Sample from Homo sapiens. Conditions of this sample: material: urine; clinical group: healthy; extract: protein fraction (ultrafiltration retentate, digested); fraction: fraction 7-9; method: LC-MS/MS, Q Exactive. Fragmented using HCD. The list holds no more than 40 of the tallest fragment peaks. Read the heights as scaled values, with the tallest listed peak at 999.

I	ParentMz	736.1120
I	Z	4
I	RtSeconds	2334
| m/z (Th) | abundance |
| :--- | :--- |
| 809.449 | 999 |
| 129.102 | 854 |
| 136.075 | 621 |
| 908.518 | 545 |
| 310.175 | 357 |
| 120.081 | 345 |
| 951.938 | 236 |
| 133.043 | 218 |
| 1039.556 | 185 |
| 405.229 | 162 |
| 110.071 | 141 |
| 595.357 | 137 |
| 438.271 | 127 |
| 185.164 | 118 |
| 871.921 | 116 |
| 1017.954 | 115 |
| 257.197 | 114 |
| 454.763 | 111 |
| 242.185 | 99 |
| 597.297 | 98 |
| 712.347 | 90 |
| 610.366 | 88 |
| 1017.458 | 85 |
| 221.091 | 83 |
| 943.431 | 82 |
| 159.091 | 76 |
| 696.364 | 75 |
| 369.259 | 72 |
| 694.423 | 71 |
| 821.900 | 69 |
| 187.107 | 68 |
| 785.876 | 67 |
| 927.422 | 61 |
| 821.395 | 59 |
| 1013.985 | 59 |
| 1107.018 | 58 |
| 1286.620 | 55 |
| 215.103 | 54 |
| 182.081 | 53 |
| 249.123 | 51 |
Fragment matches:
y1	182.081
y2	310.175
y3	438.271
y10	1286.620
y11++	712.347
y12++	785.876
y13++	821.395
y14++	871.921
y15++	951.938
y16++	1017.458
b3	369.259
b5	595.357
b6	694.423
b7	809.449
b7++	405.229
b8	908.518
b8++	454.763
b9	1039.556
y15-NH3++	943.431
a2	185.164
VD-CO internal	187.107
VD internal	215.103
LK internal	242.185
TF internal	249.123
KK internal	257.197
immonium H	110.071
immonium F	120.081
immonium C(cam)	133.043
immonium Y	136.075
y13++ isotope	821.900
y16++ isotope	1017.954
Interpretation: LVRPEVDVMC[+57.0215]TAFHDNEETFLKKY, 99%
PTMs: carbamidomethylation on C10; Chemical formula: C131H201N33O40S2; Monoisotopic mass: 2940.4150 Da; Precursor mass error: +1.3 ppm; Share of listed intensity explained: 79%; Source protein: Albumin (ALB, P02768); Protein's organism: Homo sapiens; Precursor neutral mass: 2940.419 Da; Residues whose order the peaks leave open: L1-R3, P4-E5, D15-L21